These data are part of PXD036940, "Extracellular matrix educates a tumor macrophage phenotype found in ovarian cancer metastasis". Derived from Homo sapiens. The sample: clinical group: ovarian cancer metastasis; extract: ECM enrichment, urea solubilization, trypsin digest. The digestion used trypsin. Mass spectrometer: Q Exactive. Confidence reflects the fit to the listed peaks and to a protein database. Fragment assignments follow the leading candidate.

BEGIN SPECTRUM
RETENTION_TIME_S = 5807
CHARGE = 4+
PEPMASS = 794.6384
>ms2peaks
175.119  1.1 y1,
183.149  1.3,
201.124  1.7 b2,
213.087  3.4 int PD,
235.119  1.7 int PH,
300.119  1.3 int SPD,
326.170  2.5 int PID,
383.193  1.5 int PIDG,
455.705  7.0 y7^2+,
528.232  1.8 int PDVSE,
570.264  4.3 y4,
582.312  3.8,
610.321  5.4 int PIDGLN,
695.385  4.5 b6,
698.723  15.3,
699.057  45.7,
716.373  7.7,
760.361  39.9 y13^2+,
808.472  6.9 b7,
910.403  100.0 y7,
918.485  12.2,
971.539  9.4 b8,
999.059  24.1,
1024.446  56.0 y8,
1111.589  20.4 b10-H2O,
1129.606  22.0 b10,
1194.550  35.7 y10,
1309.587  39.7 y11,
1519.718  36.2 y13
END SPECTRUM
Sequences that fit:
1. ISLPHFLYASPDVSEPIDGLNPNEEEHR (confidence 0.90)
Modifications: none
Intensity explained: 79%
Bond coverage: 12 of 27
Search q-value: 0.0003
Protein: Platelet glycoprotein 4 (CD36, P16671)
Residues: 341-368
Taxon: Homo sapiens
Measured neutral mass: 3174.524 Da
Specificity: one end was not made by the enzyme